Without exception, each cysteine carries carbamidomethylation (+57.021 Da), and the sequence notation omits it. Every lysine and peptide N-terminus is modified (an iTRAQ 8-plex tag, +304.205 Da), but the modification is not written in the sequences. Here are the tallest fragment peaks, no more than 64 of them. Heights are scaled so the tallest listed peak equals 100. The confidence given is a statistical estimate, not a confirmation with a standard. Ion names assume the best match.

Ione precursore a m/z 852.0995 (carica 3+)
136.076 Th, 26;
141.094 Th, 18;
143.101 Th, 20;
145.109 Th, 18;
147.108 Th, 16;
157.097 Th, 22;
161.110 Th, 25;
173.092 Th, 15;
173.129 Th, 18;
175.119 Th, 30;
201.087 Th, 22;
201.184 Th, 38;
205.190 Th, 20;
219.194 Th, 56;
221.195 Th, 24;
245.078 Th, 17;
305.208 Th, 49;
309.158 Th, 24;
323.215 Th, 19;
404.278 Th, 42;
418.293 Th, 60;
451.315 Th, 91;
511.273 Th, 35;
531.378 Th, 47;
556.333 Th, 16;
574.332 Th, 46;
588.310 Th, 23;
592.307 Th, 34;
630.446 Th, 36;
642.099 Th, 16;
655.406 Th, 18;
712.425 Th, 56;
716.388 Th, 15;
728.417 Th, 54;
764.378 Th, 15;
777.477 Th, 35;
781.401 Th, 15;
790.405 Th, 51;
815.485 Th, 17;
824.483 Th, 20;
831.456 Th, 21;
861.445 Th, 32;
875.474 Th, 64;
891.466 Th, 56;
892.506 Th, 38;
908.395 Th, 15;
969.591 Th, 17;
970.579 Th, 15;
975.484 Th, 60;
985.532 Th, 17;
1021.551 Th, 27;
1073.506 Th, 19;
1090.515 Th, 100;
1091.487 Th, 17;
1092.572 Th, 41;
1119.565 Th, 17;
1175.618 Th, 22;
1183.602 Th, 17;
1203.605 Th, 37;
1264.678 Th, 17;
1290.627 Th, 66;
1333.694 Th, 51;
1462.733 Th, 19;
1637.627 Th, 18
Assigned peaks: 175.12 -> y1+; 574.33 -> y5+; 790.41 -> y7+; 861.45 -> y8+; 975.48 -> y9+; 1090.52 -> y10+; 1203.61 -> y11+; 1290.63 -> y12+; 1462.73 -> y14+; 418.29 -> b1+; 531.38 -> b2+; 630.45 -> b3+; 777.48 -> b4+; 892.51 -> b5+; 1021.55 -> b6+; 1092.57 -> b7+; 1264.68 -> b9+; 1073.51 -> y10-NH3+; 1175.62 -> b8-H2O+; 1333.69 -> b10-H2O+; 173.09 -> int(AT); 201.09 -> int(EA); 245.08 -> int(DE)
Peptide matches: {"ILVM[Oxidation]DEATASIDNATDSAIQR": "firm, 99%"}
Modified residues: oxidation on M4; Bond coverage: 15 of 20; Taxon: Phaeodactylum tricornutum; Order not shown by the fragments: T8-A9, T15-D16, S17-Q20

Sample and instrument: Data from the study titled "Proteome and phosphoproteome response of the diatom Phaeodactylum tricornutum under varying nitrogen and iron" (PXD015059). Organism(s): Phaeodactylum tricornutum. The sample: material: cells. The digest was prepared with trypsin. The instrument in this experiment was LTQ Orbitrap Velos.